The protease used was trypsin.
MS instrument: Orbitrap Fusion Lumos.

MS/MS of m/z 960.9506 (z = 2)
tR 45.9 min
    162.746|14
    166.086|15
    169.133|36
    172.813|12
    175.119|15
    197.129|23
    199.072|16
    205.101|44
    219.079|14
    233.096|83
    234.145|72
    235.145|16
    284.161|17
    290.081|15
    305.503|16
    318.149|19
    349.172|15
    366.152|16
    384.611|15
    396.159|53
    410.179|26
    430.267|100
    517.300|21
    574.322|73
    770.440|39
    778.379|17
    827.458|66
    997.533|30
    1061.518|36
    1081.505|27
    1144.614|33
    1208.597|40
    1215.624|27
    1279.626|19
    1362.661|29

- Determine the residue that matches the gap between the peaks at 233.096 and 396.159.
  The distance between the peaks is 163.063, which fits the residue mass of tyrosine (Y), 163.063.

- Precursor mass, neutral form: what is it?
  A neutral mass of 1919.887 Da follows from (m/z − 1.00728) × 2.

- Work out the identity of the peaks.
  234.145 y2 +SK; 430.267 y4 +PV; 517.300 y5 +S; 574.322 y6 +G; 770.440 y8 +PV; 827.458 y9 +G; 1208.597 y12 +FSM[Oxidation]; 1279.626 y13 +A; 233.096 b2 +TM; 396.159 b3 +Y; 997.533 y11-CH4SO; 205.101 a2; 169.133 internal PV-CO; 197.129 internal PV; 219.079 internal M[Oxidation]A; 284.161 internal SPV; 318.149 internal VM[Oxidation]A

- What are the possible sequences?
  TMYVM[Oxidation]AFSM[Oxidation]GPVGSPVSK
Match confidence: 99%